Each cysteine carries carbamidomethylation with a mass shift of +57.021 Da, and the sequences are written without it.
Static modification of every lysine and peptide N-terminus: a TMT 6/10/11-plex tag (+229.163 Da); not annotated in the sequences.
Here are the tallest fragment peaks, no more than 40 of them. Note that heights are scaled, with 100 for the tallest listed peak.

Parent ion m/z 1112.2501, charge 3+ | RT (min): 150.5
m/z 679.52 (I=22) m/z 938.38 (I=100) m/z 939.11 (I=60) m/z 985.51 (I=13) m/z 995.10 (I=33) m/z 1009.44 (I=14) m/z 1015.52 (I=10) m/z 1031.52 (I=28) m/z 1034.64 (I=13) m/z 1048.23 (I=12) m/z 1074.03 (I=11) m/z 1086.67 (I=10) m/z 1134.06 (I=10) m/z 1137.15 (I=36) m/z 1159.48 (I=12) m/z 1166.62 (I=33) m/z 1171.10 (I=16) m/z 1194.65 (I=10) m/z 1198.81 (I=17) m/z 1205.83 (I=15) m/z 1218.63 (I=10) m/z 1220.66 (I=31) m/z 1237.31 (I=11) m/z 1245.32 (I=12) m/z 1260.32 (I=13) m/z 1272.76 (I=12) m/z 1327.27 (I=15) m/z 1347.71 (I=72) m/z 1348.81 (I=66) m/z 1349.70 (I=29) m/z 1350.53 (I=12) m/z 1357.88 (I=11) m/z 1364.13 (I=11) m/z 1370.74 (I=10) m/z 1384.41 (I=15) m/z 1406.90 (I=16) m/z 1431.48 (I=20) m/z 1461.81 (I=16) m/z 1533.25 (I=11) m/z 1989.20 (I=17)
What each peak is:
1009.44: y8
1137.15: y9 +Q
1347.71: y11 +PL
1245.32: y22^2+
1031.52: b8
1357.88: b12
679.52: b12^2+
938.38: b16^2+
1220.66: b21^2+
985.51: b17-H2O^2+
1364.13: y25-NH3^2+ or y25-H2O^2+
1348.81: y11 iso1
Match: LFTSPAGQGLGVLEQFIPLQLDEYGCPR
Match confidence: 0.60
Precursor neutral mass: 3333.728 Da

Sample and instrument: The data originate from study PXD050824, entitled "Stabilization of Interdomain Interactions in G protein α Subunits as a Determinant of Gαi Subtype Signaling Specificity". Derived from Homo sapiens. Proteins were digested with trypsin. The fragmentation method was CID, and the measurements were made on Orbitrap Fusion. Expect fragment mass errors of up to 0.5 m/z.